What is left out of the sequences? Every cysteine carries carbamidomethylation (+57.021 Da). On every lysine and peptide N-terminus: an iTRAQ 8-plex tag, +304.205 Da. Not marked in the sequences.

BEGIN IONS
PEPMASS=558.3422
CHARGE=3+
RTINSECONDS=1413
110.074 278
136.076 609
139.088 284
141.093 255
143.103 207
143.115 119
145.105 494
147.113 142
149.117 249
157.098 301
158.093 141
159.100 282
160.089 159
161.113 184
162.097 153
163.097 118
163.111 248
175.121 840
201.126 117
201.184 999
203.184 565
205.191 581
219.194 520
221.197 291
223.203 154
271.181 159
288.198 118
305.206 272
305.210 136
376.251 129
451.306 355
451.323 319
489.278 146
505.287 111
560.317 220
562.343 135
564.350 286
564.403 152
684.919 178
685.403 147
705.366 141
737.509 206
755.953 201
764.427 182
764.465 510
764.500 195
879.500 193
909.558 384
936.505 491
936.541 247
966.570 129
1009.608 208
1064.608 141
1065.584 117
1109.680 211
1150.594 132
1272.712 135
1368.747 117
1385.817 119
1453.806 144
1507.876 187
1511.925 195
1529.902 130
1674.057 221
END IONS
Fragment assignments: y1 175.121, y2 288.198, y4 564.350, y6 764.465, y7 879.500, y8 936.505, b1 737.509, b3 909.558, b5 1109.680, b7 1385.817, y1-NH3 158.093, y2-NH3 271.181, imm Y 136.076, intact tag 305.210
Putative peptide: KGDTVYILR, probability 99%
Modified residues: only the fixed ones | Calculated monoisotopic mass: 1672.0133 Da | Precursor mass error: -5.1 ppm | Bonds covered: 6 of 8 | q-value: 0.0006 | Protein match: Sorbin and SH3 domain containing 2 (SORBS2, A0ABI7X4B2) | Taxon: Felis catus | Precursor neutral mass: 1672.005 Da | Order taken from the database: T4-V5, Y6-I7

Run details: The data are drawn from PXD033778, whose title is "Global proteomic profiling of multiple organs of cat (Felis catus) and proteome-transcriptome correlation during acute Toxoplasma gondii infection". The sample was sourced from Felis catus. Protease for the digest: trypsin. The measurements were made on TripleTOF 5600.